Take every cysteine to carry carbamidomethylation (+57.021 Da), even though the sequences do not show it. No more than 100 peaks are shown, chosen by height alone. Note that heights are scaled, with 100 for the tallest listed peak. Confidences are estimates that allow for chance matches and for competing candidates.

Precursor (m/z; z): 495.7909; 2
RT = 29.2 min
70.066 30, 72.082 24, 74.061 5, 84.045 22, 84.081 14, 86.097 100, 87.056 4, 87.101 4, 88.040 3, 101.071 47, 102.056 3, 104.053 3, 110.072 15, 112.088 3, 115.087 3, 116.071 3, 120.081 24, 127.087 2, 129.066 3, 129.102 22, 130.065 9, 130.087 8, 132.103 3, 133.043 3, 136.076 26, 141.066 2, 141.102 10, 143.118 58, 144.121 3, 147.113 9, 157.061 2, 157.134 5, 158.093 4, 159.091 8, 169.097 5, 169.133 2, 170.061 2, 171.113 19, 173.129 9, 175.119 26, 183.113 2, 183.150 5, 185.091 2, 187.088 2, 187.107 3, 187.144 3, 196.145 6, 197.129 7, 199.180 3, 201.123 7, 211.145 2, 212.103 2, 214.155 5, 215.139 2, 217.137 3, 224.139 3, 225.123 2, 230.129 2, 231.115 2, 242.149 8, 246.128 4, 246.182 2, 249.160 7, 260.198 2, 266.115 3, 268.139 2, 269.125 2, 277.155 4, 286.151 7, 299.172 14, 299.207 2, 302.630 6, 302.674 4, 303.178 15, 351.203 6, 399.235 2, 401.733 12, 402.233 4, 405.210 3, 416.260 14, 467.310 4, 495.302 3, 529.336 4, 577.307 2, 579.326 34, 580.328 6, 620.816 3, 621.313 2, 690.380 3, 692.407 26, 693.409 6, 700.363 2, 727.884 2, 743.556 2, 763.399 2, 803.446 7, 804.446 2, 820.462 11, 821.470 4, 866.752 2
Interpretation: GLQLYIQR (confident)
Modifications: none | Molecular formula: C45H75N13O12 | Monoisotopic mass: 989.5658 Da | Backbone bonds with an ion: 6 of 7 | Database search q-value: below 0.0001 | Residues whose order the peaks leave open: G1-L2
Annotated peaks:
* 84.045 = immonium Q-NH3
* 86.097 = immonium L/I
* 87.101 = immonium L/I iso1
* 101.071 = immonium Q
* 112.088 = immonium R-NH3
* 136.076 = immonium Y
* 143.118 = a(2)+
* 144.121 = a(2)+ iso1
* 158.093 = y(1)-NH3+
* 171.113 = b(2)+
* 175.119 = y(1)+
* 214.155 = internal-LQ-CO
* 242.149 = internal-LQ
* 249.160 = internal-LY-CO
* 277.155 = internal-LY
* 286.151 = y(2)-NH3+
* 299.172 = b(3)+
* 303.178 = y(2)+
* 399.235 = y(3)-NH3+
* 416.260 = y(3)+
* 579.326 = y(4)+
* 580.328 = y(4)+ iso1
* 692.407 = y(5)+
* 693.409 = y(5)+ iso1
* 803.446 = y(6)-NH3+
* 804.446 = y(6)-NH3+ iso1
* 820.462 = y(6)+
* 821.470 = y(6)+ iso1

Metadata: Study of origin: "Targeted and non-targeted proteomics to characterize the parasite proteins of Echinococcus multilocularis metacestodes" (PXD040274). Sample: Echinococcus multilocularis. Experimental condition: material: metacestode vesicle tissue; method: nanoLC C18, Q Exactive, data-dependent label-free. Proteolysis: trypsin. Acquired with HCD fragmentation.